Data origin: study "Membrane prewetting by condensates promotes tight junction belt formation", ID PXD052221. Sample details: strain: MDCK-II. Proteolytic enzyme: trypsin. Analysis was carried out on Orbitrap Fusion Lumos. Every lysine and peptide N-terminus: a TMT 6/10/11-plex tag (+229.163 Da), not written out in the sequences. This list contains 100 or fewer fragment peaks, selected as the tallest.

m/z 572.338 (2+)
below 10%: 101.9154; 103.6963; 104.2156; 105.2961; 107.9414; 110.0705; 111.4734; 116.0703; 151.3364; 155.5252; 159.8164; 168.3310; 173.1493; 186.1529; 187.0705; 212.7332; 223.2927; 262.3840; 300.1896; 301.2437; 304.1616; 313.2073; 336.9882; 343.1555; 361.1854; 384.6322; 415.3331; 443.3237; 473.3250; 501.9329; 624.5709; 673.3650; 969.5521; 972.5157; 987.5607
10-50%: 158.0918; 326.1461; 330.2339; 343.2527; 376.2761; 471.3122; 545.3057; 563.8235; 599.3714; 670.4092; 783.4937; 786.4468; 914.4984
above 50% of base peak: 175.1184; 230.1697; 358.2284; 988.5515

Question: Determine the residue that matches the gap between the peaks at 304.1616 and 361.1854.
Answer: Gap of 57.0238 observed, consistent with residue mass 57.0215 for glycine (G).

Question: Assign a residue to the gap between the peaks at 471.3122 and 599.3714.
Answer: The residue matching the gap of 128.0592 is glutamine (Q), residue mass 128.0586.

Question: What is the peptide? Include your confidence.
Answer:
1) QLQAIGER (0.99)

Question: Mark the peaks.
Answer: y1 +R 175.1184, y2 +E 304.1616, y3 +G 361.1854, y5 +AI 545.3057, y6 +Q 673.3650, y7 +L 786.4468, b1 +Q 358.2284, b2 +L 471.3122, b3 +Q 599.3714, b4 +A 670.4092, b5 +I 783.4937, b7 +GE 969.5521, y1-NH3 158.0918, a1 330.2339, precursor-NH3 2+ 563.8235, int(GE) 187.0705, tag ion 230.1697